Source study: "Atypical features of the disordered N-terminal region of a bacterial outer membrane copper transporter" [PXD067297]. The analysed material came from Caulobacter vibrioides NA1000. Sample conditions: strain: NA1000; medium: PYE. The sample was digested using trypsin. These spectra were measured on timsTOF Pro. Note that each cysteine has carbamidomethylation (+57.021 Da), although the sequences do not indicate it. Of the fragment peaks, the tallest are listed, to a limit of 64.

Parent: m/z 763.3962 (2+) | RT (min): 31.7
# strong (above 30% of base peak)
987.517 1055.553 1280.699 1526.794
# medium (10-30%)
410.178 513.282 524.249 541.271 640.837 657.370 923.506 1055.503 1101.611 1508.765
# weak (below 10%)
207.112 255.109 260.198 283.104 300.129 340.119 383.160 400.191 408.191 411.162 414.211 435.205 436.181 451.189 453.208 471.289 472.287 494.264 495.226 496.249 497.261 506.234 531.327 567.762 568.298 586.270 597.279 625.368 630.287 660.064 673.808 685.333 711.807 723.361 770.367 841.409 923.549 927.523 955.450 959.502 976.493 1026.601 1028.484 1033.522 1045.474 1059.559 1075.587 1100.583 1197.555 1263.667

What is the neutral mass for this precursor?
1524.778 Da, i.e. (m/z − 1.00728) × 2.

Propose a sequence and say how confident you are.
NMPKPATEWPNLK
How sure: 0.99
Not ruled out: none

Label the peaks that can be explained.
1280.699: y11
1055.553: y9
1055.503: b9
657.370: y5
471.289: y4
568.298: b5
260.198: y2
1263.667: y11-NH3
723.361: b7-NH3
435.205: b8^2+
567.762: b10-H2O^2+
Likely co-fragmented peptide: GANGGALPPDM(+15.99)SLLAK (2+), giving b4 300.129, b7 541.271, y9 987.517, b13 1197.555